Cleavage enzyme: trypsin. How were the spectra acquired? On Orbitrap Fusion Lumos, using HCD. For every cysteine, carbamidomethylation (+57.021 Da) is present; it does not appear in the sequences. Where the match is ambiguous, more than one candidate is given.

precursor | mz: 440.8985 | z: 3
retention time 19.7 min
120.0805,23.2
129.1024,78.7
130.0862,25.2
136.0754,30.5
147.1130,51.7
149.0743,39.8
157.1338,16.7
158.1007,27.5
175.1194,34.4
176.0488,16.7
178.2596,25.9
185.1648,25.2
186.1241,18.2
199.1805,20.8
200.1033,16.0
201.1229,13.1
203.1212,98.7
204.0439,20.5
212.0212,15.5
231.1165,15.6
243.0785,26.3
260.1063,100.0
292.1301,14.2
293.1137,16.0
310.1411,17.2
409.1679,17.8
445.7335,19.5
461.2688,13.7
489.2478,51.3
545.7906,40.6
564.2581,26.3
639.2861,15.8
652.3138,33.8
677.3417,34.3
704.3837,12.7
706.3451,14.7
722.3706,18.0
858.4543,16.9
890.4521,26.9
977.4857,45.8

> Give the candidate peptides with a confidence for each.
MVLSGEDKSNIK (confident, 99%)

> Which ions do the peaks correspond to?
129.10 is y1-18; 130.09 is y1-17; 147.11 is y1; 203.12 is a2; 231.12 is b2; 445.73 is y8^2; 461.27 is y4; 489.25 is y9^2; 545.79 is y10^2; 704.38 is y6; 890.45 is y8; 977.49 is y9

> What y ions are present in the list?
y1, y4, y6, y8, y9 and y10.